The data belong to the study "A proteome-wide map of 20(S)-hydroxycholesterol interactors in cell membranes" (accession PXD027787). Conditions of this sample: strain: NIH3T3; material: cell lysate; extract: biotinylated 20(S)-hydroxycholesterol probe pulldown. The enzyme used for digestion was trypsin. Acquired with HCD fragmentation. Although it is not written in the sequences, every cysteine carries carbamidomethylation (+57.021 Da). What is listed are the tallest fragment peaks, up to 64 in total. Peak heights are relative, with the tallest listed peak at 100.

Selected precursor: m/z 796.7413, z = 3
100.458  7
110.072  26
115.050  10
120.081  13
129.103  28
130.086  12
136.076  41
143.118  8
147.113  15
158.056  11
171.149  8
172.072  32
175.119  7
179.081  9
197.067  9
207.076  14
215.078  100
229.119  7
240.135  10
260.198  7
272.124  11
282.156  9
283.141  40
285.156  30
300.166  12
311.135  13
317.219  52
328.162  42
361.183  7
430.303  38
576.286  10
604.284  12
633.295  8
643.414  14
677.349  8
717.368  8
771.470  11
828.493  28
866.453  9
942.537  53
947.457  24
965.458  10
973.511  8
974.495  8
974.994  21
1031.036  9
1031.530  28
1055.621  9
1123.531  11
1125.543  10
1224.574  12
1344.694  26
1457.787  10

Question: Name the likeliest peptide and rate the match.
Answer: [+43.0058]-NGLLTDHHICEINGQNVIGLK - 85%

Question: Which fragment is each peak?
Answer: imm. H = 110.07 | y1-18 = 129.10 | y1-17 = 130.09 | y1 = 147.11 | b1 = 158.06 | internal NG = 172.07 | b2-18 = 197.07 | b2 = 215.08 | y2 = 260.20 | internal ING = 285.16 | a3 = 300.17 | b3-17 = 311.14 | y3 = 317.22 | b3 = 328.16 | y4 = 430.30 | y6 = 643.41 | y7 = 771.47 | y8 = 828.49 | y15(2+) = 866.45 | y9 = 942.54 | y17(2+) = 974.50 | y18(2+) = 1031.04 | y10 = 1055.62 | y12 = 1344.69 | y13 = 1457.79

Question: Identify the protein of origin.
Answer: Syntenin-1 (Sdcbp, O08992), residues 231 to 251.

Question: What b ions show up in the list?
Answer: b1, b2 and b3.

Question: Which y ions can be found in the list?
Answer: y1, y2, y3, y4, y6, y7, y8, y9, y10, y12, y13, y15, y17 and y18.

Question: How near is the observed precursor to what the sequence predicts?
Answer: Expected m/z 796.7411; deviation +0.2 ppm.